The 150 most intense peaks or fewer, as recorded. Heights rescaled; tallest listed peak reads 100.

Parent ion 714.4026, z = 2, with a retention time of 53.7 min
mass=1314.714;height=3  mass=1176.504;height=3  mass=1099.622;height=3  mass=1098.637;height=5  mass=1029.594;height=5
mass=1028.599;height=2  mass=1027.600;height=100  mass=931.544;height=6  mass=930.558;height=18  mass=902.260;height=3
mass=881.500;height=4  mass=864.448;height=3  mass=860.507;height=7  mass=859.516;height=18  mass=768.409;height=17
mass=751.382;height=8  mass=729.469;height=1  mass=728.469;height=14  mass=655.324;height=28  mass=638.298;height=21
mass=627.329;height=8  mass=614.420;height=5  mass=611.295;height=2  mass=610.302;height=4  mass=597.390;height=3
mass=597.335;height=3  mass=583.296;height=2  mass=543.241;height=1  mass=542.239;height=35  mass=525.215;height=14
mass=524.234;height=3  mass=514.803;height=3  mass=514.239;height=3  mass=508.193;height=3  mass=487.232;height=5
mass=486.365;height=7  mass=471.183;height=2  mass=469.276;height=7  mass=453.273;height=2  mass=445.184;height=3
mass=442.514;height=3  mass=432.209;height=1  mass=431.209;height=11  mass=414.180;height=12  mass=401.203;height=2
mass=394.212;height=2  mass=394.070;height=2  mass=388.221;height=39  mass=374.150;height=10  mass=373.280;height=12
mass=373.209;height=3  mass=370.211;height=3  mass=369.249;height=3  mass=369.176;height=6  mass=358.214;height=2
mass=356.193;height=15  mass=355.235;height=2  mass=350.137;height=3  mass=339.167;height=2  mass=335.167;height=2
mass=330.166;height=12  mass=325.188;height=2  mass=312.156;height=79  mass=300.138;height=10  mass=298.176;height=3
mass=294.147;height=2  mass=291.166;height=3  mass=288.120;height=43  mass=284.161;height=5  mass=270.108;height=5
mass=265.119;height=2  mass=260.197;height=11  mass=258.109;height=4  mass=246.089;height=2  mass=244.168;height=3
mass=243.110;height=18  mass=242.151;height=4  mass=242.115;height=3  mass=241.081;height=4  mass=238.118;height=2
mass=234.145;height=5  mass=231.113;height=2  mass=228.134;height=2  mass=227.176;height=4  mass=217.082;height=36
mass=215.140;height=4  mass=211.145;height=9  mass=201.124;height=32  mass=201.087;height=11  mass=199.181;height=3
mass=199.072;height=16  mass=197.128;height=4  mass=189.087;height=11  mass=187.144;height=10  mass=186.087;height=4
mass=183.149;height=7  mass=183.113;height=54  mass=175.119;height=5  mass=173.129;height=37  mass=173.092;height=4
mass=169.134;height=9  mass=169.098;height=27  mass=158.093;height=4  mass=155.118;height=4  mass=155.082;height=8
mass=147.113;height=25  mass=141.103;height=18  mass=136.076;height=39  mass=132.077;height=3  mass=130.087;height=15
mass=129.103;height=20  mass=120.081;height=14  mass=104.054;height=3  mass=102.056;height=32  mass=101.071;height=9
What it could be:
  ISEAPAMNQILLK (0.99)
Mods: none
Error: +3.7 ppm
Explained intensity: 57%
Bond coverage: 12 of 12
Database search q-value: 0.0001
From protein: Sodium:dicarboxylate symporter (HMPREF9195_02138, A0AA87TE53)
Position in protein: 128-140
Measured neutral mass: 1426.791 Da
Order not fixed by the main ion series: none
Annotated peaks: 101.07 is imm(Q); 102.06 is imm(E); 104.05 is imm(M); 129.10 is y1-H2O; 130.09 is y1-NH3; 147.11 is y1; 173.13 is a2; 183.11 is b2-H2O; 201.12 is b2; 260.20 is y2; 270.11 is internal-SEA-H2O; 288.12 is internal-SEA; 300.14 is internal-PAM; 312.16 is b3-H2O; 330.17 is b3; 355.24 is internal-QIL; 356.19 is internal-NQI; 369.18 is internal-EAPA; 373.21 is a4; 373.28 is y3; 374.15 is internal-MNQ; 401.20 is b4; 414.18 is internal-PAMN; 445.18 is internal-AMNQ; 469.28 is internal-NQIL; 486.37 is y4; 487.23 is internal-MNQI; 542.24 is internal-PAMNQ; 543.24 is internal-PAMNQ 13C; 597.39 is y5-NH3; 614.42 is y5; 655.32 is internal-PAMNQI; 728.47 is y6; 729.47 is y6 13C; 859.52 is y7; 930.56 is y8; 1027.60 is y9; 1028.60 is y9 13C; 1098.64 is y10; 1314.71 is y12

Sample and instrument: Conditions of this sample: organism: Treponema sp. T19; material: cell pellet. Digestion: trypsin. Instrument of acquisition: Q Exactive.